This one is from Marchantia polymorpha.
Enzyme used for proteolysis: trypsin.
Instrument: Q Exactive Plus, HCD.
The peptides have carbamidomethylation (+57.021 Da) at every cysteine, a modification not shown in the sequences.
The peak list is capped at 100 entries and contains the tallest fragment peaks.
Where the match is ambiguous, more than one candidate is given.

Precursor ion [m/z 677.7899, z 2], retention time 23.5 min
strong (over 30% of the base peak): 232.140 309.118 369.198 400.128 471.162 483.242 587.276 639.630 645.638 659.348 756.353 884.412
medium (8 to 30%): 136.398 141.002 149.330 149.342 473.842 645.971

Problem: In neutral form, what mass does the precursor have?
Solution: With 1.00728 as the proton mass, (m/z − 1.00728) × 2 = 1353.565 Da.

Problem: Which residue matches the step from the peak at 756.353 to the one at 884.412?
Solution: Gap of 128.059 observed, consistent with residue mass 128.059 for glutamine (Q).

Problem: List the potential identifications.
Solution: (-17.03)-QCQAQCINHGR (secure)

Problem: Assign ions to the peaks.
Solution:
232.140: y2
369.198: y3
400.128: b3
471.162: b4
483.242: y4
756.353: y6
884.412: y7

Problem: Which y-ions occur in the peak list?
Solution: y2, y3, y4, y6 and y7.

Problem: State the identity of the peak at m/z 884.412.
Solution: The peak at m/z 884.412 is the ion y7, which here means the last 7 residues (QCINHGR), charge 1+.